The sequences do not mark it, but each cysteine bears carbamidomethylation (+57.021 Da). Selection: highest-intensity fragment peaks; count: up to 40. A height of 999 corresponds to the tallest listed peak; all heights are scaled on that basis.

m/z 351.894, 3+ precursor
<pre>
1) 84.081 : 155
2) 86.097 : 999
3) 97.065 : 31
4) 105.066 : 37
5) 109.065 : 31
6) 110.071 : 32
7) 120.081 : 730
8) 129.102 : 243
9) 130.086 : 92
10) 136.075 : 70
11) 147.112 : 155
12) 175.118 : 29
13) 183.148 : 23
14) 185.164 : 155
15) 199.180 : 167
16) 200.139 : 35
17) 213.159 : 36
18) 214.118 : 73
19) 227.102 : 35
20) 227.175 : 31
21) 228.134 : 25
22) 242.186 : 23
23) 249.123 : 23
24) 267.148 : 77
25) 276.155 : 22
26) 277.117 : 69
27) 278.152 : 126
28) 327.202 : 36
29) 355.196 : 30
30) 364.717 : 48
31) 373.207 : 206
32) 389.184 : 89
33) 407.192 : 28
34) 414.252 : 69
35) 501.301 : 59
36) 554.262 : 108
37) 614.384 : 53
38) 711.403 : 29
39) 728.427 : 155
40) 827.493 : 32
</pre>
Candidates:
1. LIVNLKPEK	99%
Molecular formula: C49H88N12O13
Bond coverage: 7 of 8
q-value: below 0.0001
Taxon: Mus musculus
Stretches of unproven order: none
Assignments: 86.097 imm. L/I; 129.102 y1-H2O; 373.207 y3; 199.180 a2; 185.164 internal IV-CO; 147.112 y1; 84.081 imm. K-NH3; 728.427 y6; 130.086 y1-NH3; 214.118 internal VN; 414.252 y7++; 501.301 y4; 614.384 y5; 364.717 y6++; 327.202 internal IVN; 213.159 internal IV; 200.139 internal NL-CO; 227.102 internal PE; 827.493 y7; 227.175 b2; 355.196 y3-H2O; 711.403 y6-NH3; 228.134 internal NL; 242.186 internal LK; 276.155 y2

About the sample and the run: Material from Mus musculus was analysed. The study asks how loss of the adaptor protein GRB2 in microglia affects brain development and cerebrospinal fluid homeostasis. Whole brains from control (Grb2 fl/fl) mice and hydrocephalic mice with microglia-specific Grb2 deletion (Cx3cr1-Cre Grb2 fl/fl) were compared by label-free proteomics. Sample conditions: material: whole brain; genotype: wild type (Grb2 fl/fl control). Proteolysis: trypsin. Acquisition details: instrument Q Exactive Plus, fragmentation HCD.